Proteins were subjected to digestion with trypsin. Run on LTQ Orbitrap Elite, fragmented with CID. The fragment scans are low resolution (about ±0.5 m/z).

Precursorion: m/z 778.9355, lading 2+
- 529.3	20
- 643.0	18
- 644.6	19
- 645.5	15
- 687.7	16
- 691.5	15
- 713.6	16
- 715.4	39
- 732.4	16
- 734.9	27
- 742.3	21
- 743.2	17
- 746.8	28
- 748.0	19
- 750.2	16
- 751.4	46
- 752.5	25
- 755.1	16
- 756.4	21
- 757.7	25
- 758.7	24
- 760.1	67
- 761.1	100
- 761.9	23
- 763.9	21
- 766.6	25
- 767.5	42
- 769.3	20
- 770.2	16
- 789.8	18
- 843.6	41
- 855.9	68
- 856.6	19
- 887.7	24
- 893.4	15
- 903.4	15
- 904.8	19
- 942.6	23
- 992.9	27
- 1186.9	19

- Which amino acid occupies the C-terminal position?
  Arginine (R)

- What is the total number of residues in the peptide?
  Its length is 15 residues.

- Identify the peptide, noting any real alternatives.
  {"SGLLDEVKADIAAVR": "firm"}

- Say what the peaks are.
  529.3,y5
644.6,y6
715.4,y7
843.6,y8
942.6,y9
1186.9,y11